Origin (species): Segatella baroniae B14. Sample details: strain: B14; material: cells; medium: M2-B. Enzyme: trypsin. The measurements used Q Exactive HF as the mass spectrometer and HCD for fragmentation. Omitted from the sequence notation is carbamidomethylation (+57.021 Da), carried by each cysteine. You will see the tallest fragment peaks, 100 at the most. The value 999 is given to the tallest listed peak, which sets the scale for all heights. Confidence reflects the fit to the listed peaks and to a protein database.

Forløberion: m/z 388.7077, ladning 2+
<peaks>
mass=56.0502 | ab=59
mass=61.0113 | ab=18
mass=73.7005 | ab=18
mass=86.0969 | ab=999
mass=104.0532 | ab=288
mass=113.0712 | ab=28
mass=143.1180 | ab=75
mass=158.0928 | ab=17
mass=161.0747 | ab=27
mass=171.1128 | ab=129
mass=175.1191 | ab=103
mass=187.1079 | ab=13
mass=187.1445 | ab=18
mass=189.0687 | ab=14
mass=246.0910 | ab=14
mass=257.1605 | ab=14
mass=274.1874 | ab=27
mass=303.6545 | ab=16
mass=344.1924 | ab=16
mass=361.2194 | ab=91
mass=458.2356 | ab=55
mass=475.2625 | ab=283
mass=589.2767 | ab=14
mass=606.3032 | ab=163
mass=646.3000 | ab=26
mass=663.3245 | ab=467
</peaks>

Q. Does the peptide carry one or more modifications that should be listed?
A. Nope.

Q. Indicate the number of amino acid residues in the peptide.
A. It contains 7 residues.

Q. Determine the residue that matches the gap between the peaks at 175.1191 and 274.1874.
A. The gap amounts to 99.0683; the matching residue is valine (V) at residue mass 99.0684.

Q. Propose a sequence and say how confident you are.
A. LGMNSVR
Confidence: very high, 99%

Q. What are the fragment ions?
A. 86.10 (immonium L/I), 104.05 (immonium M), 143.12 (a2+), 158.09 (y1-NH3+), 161.07 (internal GM-CO), 171.11 (b2+), 175.12 (y1+), 187.11 (internal SV), 189.07 (internal GM), 246.09 (internal MN), 257.16 (y2-NH3+), 274.19 (y2+), 303.65 (y5++), 344.19 (y3-NH3+), 361.22 (y3+), 458.24 (y4-NH3+), 475.26 (y4+), 589.28 (y5-NH3+), 606.30 (y5+), 646.30 (y6-NH3+), 663.32 (y6+)

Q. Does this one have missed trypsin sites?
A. No.